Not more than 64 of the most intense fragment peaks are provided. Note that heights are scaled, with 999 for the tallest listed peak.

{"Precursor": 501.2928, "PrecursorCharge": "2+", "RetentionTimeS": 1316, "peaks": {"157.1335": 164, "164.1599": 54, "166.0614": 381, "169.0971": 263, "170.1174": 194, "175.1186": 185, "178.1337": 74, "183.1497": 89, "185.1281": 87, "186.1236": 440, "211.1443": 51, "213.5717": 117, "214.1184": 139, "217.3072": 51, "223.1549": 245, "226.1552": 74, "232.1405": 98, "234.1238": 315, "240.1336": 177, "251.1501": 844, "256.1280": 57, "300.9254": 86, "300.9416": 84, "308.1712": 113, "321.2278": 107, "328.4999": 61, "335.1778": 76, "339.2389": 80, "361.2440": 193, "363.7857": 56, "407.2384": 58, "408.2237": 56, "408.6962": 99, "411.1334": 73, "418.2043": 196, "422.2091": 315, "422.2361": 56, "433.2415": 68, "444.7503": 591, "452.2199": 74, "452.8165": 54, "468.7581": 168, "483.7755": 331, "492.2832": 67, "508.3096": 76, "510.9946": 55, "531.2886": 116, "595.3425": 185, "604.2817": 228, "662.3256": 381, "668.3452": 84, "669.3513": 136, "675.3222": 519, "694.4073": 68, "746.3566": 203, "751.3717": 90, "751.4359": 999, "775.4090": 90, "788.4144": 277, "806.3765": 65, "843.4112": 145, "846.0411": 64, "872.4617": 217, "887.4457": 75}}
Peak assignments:
361.2440 → y2 +K[hydroxyisobutyryl]K
508.3096 → y3 +F
595.3425 → y4 +S
694.4073 → y5 +V
751.4359 → y6 +G
444.7503 → y7^2+ +H
251.1501 → b2 +LH
308.1712 → b3 +G
407.2384 → b4 +V
223.1549 → a2
492.2832 → prec-H2O^2+
Best candidate: LHGVSFK[hydroxyisobutyryl]K
How sure: 80%
Other possibilities: LHGVSFKK[hydroxyisobutyryl] (10%)

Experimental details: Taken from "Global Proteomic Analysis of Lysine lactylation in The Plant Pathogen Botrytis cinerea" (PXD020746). Sample details: organism: Botrytis cinerea; strain: B05.10; material: mycelium; genotype: wild type; medium: YEPD; extract: anti-lactyllysine enriched tryptic peptides. Digested with trypsin. Instrument = Q Exactive HF; fragmentation = HCD.